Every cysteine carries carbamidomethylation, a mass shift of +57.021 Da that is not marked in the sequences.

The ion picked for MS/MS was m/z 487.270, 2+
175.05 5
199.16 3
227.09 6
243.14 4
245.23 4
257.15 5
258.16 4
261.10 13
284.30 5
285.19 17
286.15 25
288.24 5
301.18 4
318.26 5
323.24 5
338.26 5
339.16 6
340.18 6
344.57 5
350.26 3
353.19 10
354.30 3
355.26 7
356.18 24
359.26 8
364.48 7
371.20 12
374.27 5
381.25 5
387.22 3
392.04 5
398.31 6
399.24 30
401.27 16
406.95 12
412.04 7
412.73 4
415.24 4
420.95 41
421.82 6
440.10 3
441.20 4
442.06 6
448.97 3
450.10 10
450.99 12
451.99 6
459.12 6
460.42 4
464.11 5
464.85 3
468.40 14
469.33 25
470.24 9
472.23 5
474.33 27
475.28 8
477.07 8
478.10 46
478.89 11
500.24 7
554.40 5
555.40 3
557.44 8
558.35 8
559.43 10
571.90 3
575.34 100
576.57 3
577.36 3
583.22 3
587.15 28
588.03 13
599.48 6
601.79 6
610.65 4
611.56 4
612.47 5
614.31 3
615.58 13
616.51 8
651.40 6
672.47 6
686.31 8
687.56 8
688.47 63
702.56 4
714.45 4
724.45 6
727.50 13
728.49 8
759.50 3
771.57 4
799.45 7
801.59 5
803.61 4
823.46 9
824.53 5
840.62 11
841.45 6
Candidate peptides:
- GDIITDAIR - 99%
Elemental formula: C41H72N12O15; Theoretical neutral mass: 972.5240 Da; Bond coverage: 7 of 8; Specificity: one end was not made by the enzyme; Order not shown by the fragments: G1-D2
Fragment assignments: 286.15 is b3, 288.24 is y2, 359.26 is y3, 381.25 is b4-H2O, 399.24 is b4, 401.27 is y7^2+, 474.33 is y4, 475.28 is y4 iso1, 478.10 is parent-H2O^2+, 500.24 is b5, 575.34 is y5, 686.31 is b7, 688.47 is y6, 799.45 is b8, 801.59 is y7

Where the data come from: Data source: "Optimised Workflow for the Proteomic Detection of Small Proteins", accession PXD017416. Organism(s): Bacillus subtilis subsp. subtilis str. 168. Recorded for this sample: strain: 168 trp+; material: cells (intracellular proteins); extract: Lys-C digest; method: LTQ Orbitrap Elite, CID. Precursor fragmentation: CID. Fragment masses are of low resolution, good to about 0.5 m/z.